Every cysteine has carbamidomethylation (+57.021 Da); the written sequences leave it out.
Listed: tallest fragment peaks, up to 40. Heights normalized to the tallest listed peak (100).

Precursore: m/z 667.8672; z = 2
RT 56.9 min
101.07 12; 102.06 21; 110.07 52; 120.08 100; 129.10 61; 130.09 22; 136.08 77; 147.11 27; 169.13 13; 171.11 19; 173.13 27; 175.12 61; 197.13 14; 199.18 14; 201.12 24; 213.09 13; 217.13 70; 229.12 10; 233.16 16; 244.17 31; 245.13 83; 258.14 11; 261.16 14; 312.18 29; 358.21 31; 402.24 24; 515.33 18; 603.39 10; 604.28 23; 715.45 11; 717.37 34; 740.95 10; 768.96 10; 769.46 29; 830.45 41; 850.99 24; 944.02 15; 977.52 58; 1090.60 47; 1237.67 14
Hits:
#1 PFLFLIYEHR - 99%
Theoretical neutral mass: 1333.7183 Da | Precursor error: +1.2 ppm | Source protein: Heparin cofactor 2 (SERPIND1, P05546) | Taxon: Homo sapiens | Neutral mass: 1333.720 Da | Stretches of unproven order: Y7-E8
Marked peaks: {"102.06": "imm E", "110.07": "imm H", "120.08": "imm F", "136.08": "imm Y", "175.12": "y1", "217.13": "a2", "233.16": "internal FL-28", "245.13": "b2", "261.16": "internal FL", "312.18": "y2", "358.21": "b3", "604.28": "y4", "717.37": "y5", "830.45": "y6", "977.52": "y7", "1090.60": "y8", "1237.67": "y9"}

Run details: The proteins had been digested by trypsin. Data were collected on Q Exactive HF-X.